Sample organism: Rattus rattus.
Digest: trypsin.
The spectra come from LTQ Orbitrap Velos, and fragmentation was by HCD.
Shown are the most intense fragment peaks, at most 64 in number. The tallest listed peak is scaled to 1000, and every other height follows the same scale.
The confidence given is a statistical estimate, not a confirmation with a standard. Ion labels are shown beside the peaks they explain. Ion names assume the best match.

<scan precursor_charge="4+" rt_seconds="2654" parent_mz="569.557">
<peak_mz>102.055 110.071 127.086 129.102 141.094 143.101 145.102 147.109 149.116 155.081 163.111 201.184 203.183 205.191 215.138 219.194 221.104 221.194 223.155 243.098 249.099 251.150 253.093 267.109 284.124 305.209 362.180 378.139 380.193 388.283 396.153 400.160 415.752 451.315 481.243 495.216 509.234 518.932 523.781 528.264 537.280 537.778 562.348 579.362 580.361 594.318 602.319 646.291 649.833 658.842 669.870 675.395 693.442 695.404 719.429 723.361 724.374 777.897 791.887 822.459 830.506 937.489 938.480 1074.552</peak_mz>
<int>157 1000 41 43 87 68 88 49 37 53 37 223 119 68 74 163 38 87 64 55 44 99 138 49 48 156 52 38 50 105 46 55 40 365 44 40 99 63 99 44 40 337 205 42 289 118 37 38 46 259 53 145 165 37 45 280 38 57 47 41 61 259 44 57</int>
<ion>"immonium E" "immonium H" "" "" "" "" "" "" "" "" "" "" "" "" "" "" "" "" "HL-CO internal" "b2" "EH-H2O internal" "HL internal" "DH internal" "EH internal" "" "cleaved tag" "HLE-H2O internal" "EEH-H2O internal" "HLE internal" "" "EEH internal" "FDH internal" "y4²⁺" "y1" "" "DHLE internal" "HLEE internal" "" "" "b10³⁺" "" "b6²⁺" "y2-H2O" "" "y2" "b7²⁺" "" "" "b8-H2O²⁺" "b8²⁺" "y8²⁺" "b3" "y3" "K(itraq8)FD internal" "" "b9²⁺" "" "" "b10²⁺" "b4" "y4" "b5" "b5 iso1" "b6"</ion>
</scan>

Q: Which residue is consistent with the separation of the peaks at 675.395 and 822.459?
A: The distance between the peaks is 147.064, which fits the residue mass of phenylalanine (F), 147.068.

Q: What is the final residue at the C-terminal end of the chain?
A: It is lysine (K).

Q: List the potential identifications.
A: (ac)-AEK(itraq8)FDHLEEHLEK(itraq8), probability 99%